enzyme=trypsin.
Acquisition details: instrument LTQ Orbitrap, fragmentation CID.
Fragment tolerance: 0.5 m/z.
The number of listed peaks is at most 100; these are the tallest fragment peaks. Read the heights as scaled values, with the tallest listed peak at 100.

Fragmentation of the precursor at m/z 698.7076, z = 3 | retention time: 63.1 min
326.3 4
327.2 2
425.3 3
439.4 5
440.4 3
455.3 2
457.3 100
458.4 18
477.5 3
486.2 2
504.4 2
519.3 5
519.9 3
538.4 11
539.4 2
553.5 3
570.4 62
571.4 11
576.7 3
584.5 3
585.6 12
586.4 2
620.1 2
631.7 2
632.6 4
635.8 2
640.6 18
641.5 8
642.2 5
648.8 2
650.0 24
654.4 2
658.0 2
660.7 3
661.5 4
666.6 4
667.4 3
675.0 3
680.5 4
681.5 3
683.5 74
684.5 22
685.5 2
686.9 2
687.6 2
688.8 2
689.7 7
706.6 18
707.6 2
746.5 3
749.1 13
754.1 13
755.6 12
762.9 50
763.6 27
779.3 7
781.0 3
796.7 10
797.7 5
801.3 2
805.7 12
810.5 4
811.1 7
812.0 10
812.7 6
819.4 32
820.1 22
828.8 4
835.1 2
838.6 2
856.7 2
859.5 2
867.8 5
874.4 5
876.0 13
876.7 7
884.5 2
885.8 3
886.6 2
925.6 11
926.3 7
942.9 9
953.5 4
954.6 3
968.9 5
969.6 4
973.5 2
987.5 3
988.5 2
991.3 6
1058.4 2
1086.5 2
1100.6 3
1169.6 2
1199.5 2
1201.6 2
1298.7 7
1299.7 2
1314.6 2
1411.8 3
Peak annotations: 457.3 (y4) | 570.4 (y5) | 683.5 (y6) | 942.9 (y17 2+) | 991.3 (y18 2+) | 538.4 (b5) | 1411.8 (b13) | 706.6 (b13 2+) | 762.9 (b14 2+) | 819.4 (b15 2+) | 754.1 (b14-H2O 2+) | 458.4 (y4 iso1) | 539.4 (b5 iso1) | 571.4 (y5 iso1) | 684.5 (y6 iso1)
Sequence: IPLDVKN[Deamidated]GETDEVIIPANR (prob. 85%)
Theoretical neutral mass: 2093.1004 Da | Intensity explained: 51% | Backbone bonds with an ion: 6 of 18 | Measured neutral mass: 2093.101 Da | Stretches of unproven order: L3-V5, K6-V13, P16-R19